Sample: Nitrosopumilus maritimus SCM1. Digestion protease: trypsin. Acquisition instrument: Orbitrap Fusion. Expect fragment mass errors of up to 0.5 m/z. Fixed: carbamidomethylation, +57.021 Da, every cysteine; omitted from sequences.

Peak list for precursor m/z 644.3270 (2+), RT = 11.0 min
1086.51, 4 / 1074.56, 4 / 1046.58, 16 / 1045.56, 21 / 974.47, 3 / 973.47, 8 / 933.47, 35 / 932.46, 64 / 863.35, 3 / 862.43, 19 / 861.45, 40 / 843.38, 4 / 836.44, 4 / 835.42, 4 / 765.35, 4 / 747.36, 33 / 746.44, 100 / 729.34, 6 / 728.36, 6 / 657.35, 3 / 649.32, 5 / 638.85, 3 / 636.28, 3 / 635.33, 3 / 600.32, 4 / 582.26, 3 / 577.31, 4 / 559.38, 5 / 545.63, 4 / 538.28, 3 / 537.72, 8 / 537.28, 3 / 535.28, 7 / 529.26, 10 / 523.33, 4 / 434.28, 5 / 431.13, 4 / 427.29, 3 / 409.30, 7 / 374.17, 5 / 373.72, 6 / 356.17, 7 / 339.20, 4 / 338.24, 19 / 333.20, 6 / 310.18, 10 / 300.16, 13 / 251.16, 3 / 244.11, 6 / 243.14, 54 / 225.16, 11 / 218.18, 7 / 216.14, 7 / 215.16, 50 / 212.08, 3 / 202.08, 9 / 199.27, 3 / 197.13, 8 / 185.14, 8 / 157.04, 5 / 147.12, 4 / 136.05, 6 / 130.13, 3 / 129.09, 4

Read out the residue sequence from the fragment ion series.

Converting the precursor at m/z 644.3270 (2+) to neutral mass gives 1286.639 Da.

y ions read from the C-terminal end; the starting point is water plus a proton (19.018):
y1 147.12: +128.10 = K/Q
y2 218.18: +71.06 = A
y3 333.20: +115.02 = D
y4 434.28: +101.08 = T
y5 535.28: +101.00 = T
y6 649.32: +114.04 = N
y7 746.44: +97.12 = P
y8 861.45: +115.01 = D
y9 932.46: +71.01 = A
y10 1045.56: +113.10 = L/I
Remainder from the last y ion to MH+: 242.09 = a gap that may be E + L/I, or K/Q + N (this step gives no order)

Series: b; read from: N-terminus; start: a proton (1.007):
b2 243.14: +242.13 = a gap that may be E + L/I, or K/Q + N (this step gives no order)
b3 356.17: +113.03 = L/I
b4 427.29: +71.12 = A

Partial sequence: (242.13 Da)LADPNTTDA(K/Q). L = Leu or Ile.

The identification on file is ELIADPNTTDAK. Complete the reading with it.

EL weighs 242.127, for the gap of 242.13.
Total: 1286.635 Da calculated, 1286.639 Da from the precursor.

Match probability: 99%
Annotation: 746.44 = y7, 932.46 = y9, 243.14 = b2, 215.16 = a2, 861.45 = y8, 933.47 = y9+i, 747.36 = y7+i, 1045.56 = y10, 338.24 = b3-H2O, 862.43 = y8+i, 1046.58 = y10+i, 225.16 = b2-H2O, 218.18 = y2, 535.28 = y5, 409.30 = b4-H2O, 356.17 = b3, 729.34 = y7-NH3, 373.72 = y7^2, 728.36 = y7-H2O, 333.20 = y3, 649.32 = y6, 434.28 = y4, 129.09 = y1-H2O, 523.33 = y10^2, 843.38 = y8-H2O, 147.12 = y1, 427.29 = b4, 635.33 = precursor-H2O^2